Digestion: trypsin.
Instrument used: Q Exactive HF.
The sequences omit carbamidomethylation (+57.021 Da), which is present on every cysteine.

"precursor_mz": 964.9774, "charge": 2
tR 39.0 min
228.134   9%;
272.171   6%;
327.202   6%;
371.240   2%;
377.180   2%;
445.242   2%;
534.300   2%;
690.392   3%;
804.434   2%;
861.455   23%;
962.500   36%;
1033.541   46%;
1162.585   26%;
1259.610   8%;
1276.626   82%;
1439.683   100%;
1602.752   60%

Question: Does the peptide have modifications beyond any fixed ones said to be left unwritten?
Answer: Yes. On the peptide: formylation on K12.

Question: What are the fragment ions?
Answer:
272.171 y2
371.240 y3
534.300 y4
690.392 y5
804.434 y6
861.455 y7
962.500 y8
1033.541 y9
1162.585 y10
1276.626 y11
1439.683 y12
1602.752 y13
228.134 b2
327.202 b3
1259.610 y11-17
377.180 internal NVY

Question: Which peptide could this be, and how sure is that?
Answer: INVYYNEATGNK[+27.9949]YVPR
Match probability: 90%